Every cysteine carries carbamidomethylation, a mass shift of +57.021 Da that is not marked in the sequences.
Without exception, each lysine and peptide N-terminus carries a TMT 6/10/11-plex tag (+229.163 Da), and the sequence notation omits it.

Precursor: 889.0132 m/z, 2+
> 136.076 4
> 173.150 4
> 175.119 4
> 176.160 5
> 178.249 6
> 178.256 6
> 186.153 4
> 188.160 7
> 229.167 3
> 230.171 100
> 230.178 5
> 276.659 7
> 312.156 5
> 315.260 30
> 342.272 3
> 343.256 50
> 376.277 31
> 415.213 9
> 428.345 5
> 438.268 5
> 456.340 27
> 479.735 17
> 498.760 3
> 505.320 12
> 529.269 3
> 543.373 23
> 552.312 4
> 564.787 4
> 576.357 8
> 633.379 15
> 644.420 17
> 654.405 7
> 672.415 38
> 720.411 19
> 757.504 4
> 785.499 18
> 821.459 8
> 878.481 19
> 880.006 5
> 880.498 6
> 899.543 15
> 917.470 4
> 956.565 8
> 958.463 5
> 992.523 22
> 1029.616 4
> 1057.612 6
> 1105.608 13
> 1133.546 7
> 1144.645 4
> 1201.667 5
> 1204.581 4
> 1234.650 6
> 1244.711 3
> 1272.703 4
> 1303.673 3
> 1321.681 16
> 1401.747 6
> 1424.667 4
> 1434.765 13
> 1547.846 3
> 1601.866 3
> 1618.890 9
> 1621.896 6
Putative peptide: ILSELNGTSGAEK
Match confidence: 99%
PTMs: only the fixed ones | Theoretical neutral mass: 1776.0035 Da | Precursor mass error: +4.7 ppm | Matched intensity: 79% | Backbone bonds with an ion: 12 of 12 | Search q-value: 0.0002 | Measured neutral mass: 1776.012 Da | Order not fixed by the main ion series: none
Peaks accounted for:
* 376.28 = y1
* 505.32 = y2
* 576.36 = y3
* 633.38 = y4
* 720.41 = y5
* 821.46 = y6
* 878.48 = y7
* 992.52 = y8
* 1105.61 = y9
* 1234.65 = y10
* 1321.68 = y11
* 1434.77 = y12
* 343.26 = b1
* 456.34 = b2
* 543.37 = b3
* 672.42 = b4
* 785.50 = b5
* 899.54 = b6
* 956.57 = b7
* 1057.61 = b8
* 1144.65 = b9
* 1201.67 = b10
* 1272.70 = b11
* 1401.75 = b12
* 1303.67 = y11-H2O
* 654.41 = b4-H2O
* 315.26 = a1
* 428.35 = a2
* 644.42 = a4
* 757.50 = a5
* 1029.62 = a8
* 1244.71 = a11
* 880.01 = prec-H2O++
* 880.50 = prec-NH3++
* 230.17 = cleaved tag

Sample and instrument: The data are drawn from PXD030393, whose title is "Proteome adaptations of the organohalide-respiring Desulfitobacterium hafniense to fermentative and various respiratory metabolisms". In terms of species, the sample is from Desulfitobacterium hafniense DCB-2. Recorded for this sample: strain: DCB-2; material: cells; extract: OFF-Gel peptide fraction; fraction: 02. Proteolysis: trypsin. Instrument: Orbitrap Fusion Lumos, HCD.